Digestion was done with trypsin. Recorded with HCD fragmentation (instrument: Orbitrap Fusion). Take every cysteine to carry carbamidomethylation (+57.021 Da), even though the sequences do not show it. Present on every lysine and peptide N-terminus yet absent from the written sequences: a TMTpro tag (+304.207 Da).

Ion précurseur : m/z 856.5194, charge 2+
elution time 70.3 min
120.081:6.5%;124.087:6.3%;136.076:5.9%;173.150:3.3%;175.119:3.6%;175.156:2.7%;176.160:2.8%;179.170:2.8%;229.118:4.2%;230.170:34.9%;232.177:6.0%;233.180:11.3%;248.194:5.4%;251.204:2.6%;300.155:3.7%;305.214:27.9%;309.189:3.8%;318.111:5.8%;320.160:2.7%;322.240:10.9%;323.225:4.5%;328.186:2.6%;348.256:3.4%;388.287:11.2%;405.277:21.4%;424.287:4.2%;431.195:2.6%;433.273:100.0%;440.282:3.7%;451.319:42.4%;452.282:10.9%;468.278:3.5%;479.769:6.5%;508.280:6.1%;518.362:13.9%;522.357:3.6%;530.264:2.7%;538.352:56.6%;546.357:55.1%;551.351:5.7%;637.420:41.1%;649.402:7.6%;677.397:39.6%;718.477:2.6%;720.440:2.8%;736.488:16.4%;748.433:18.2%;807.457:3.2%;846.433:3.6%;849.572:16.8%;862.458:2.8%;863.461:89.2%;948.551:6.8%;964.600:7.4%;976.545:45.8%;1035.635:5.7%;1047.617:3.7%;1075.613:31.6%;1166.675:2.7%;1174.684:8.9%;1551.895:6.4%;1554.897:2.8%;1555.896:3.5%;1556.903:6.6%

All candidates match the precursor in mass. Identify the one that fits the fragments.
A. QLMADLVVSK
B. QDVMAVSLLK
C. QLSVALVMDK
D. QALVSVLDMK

A = QLMADLVVSK. The b and y ions that match come to 16 for A, 2 for B, 4 for C and 2 for D.

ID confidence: very strong
Assignments: [(433.273, "b1"), (863.461, "b5"), (538.352, "y2"), (546.357, "b2"), (976.545, "b6"), (451.319, "y1"), (637.420, "y3"), (677.397, "b3"), (1075.613, "b7"), (305.214, "tag ion"), (405.277, "a1"), (748.433, "b4"), (849.572, "y5"), (736.488, "y4"), (518.362, "a2"), (1174.684, "b8"), (649.402, "a3"), (964.600, "y6"), (948.551, "a6"), (318.111, "int MAD"), (1035.635, "y7"), (229.118, "int DL"), (300.155, "int ADL"), (1047.617, "a7"), (846.433, "b5-NH3"), (720.440, "a4"), (1166.675, "y8"), (328.186, "int DLV"), (431.195, "int LMAD"), (718.477, "y4-H2O")]